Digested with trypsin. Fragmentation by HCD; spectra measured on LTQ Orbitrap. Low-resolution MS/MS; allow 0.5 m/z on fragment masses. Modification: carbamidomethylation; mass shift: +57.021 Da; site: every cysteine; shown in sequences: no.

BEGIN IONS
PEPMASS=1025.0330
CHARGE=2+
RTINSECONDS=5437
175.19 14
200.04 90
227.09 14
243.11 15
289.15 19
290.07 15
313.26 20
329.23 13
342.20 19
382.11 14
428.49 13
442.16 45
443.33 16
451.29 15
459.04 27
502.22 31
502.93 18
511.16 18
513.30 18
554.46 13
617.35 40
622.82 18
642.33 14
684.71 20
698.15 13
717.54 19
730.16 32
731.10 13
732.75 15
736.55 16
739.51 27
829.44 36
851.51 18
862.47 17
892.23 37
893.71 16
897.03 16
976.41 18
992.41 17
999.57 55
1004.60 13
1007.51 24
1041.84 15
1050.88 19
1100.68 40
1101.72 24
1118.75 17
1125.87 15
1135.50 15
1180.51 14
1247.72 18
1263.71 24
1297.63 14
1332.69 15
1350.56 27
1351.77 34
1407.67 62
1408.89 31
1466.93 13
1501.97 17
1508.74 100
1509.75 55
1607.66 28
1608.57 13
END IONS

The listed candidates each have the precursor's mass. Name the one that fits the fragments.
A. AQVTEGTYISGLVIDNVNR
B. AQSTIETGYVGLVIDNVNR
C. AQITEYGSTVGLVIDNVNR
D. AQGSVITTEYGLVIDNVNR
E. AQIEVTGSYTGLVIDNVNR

E = AQIEVTGSYTGLVIDNVNR.

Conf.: 99%
Marked peaks: y14 = 1508.74 | b2 = 200.04 | y13 = 1407.67 | y14 isotope = 1509.75 | y9 = 999.57 | b4 = 442.16 | y5 = 617.35 | y10 = 1100.68 | y7 = 829.44 | y6 = 730.16 | y4 = 502.22 | y15 = 1607.66 | y12 = 1350.56 | y10 isotope = 1101.72 | y11 = 1263.71 | b3 = 313.26 | y2 = 289.15 | a5 = 513.30 | b4 isotope = 443.33 | y12-H2O = 1332.69 | b6 = 642.33 | y1 = 175.19 | y6 isotope = 731.10 | y15 isotope = 1608.57